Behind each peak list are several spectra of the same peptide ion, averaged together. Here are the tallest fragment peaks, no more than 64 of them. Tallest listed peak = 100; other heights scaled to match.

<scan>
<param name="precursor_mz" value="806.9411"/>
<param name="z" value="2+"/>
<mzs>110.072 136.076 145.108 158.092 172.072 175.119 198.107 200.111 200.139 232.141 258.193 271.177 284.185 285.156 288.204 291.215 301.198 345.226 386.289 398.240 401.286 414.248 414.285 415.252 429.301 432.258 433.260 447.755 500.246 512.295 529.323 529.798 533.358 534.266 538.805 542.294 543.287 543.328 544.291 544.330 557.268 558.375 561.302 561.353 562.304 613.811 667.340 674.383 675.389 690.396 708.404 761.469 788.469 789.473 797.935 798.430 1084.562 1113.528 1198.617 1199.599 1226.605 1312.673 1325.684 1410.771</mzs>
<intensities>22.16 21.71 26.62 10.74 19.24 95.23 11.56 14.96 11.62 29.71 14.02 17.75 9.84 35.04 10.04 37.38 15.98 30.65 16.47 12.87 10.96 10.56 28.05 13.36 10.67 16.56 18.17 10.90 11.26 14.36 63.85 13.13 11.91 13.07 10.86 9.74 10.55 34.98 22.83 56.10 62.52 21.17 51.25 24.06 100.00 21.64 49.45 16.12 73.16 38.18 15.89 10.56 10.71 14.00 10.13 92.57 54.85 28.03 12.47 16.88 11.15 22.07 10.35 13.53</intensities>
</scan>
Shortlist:
- (+144.10)-RLDC(+57.02)YFNIVLR: 99%
Cleavages seen: 9 of 10 | Residues whose order the peaks leave open: C4-Y5
Peak annotations:
m/z 136.076: Imm-Y
m/z 145.108: cleaved tag
m/z 158.092: y(1)-NH3
m/z 175.119: y(1)
m/z 271.177: y(2)-NH3
m/z 288.204: y(2)
m/z 500.246: b(6) 2+
m/z 512.295: b(3)-NH3
m/z 529.323: b(3)
m/z 534.266: y(8)-NH3 2+
m/z 557.268: b(7) 2+
m/z 613.811: b(8) 2+
m/z 761.469: y(6)
m/z 797.935: p-H2O 2+
m/z 798.430: p-NH3 2+
m/z 1084.562: y(8)
m/z 1113.528: b(7)
m/z 1198.617: a(8)
m/z 1199.599: y(9)
m/z 1226.605: b(8)
m/z 1312.673: y(10)
m/z 1325.684: b(9)

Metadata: Origin (species): Plasmodium falciparum. The technique used to fragment the peptides was HCD.